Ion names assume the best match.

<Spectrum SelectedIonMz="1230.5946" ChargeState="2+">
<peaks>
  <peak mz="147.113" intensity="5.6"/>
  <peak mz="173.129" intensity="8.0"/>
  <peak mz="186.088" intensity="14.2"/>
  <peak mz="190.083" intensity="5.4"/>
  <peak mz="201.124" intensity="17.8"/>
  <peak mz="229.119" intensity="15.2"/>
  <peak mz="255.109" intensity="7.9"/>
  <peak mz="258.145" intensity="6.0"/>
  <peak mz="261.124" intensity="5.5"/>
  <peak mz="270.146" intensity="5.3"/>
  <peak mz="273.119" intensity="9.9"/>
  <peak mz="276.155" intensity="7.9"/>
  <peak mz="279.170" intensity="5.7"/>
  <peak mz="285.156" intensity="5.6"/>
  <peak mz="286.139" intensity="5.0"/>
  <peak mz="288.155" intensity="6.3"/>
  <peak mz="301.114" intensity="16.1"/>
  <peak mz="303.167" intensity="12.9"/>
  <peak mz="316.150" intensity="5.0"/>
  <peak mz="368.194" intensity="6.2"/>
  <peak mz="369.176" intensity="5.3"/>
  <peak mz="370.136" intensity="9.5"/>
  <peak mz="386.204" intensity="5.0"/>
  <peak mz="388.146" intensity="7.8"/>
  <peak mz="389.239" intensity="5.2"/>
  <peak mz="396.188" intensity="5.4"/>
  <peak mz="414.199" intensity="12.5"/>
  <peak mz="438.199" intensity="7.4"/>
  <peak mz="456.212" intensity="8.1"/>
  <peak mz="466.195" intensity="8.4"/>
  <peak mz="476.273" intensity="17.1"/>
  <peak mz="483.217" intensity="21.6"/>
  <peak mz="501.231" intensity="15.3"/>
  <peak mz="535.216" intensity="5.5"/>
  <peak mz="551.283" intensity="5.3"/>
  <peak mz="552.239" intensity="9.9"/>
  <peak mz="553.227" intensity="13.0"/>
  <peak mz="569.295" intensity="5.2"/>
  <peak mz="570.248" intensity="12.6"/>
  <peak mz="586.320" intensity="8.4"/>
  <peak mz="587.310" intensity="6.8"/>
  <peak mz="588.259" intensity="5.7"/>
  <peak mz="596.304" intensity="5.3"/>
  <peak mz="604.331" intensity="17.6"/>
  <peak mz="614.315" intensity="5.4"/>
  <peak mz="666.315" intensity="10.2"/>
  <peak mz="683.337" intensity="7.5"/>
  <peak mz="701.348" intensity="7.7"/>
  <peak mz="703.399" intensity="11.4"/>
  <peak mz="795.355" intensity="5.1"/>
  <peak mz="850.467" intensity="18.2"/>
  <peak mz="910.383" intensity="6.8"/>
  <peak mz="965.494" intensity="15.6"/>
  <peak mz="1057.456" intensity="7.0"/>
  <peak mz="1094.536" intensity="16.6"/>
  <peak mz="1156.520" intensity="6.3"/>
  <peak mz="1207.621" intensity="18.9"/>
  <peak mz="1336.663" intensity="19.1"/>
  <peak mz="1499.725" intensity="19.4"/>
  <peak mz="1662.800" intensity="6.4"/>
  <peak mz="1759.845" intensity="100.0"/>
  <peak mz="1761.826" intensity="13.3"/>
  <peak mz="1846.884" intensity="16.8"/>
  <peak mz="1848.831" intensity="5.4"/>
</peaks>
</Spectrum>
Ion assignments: 147.11 y1+, 186.09 int(GQ), 201.12 a2+, 229.12 b2+, 255.11 int(GQS-H2O), 258.15 a3+, 261.12 int(PY), 270.15 int(SLS-H2O), 273.12 int(GQS), 276.16 y2+, 286.14 b3+, 288.16 int(SLS), 301.11 int(DGQ), 386.20 a4+, 388.15 int(DGQS), 389.24 y3+, 396.19 b4-H2O+, 414.20 b4+, 476.27 y4+, 483.22 b5-H2O+, 501.23 b5+, 553.23 int(PYYE), 586.32 y5-H2O+, 587.31 y5-NH3+, 596.30 b6-H2O+, 604.33 y5+, 614.32 b6+, 666.32 int(PYYEL), 683.34 b7-H2O+, 701.35 b7+, 703.40 y6+, 795.36 int(PYYELE), 850.47 y7+, 965.49 y8+, 1094.54 y9+, 1207.62 y10+, 1336.66 y11+, 1499.73 y12+, 1662.80 y13+, 1759.85 y14+, 1846.88 y15+
Peptide call: LDGQSLSPYYELEDFVQSLEK
Estimated probability: 0.99
PTMs: none
Chemical formula: C111H166N24O39
Theoretical neutral mass: 2459.1744 Da
Error: +0.1 ppm
Intensity explained: 76%
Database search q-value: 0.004
Source protein: 6-phosphogluconate dehydrogenase, NAD(+)-dependent, decarboxylating (gntZ, P12013)
Location: 45-65
Protein's organism: Bacillus subtilis

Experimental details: The specimen is from Bacillus subtilis subsp. subtilis str. 168. The sample: strain: 168. Digestion of the proteins employed trypsin. Tandem mass spectra were obtained on Q Exactive.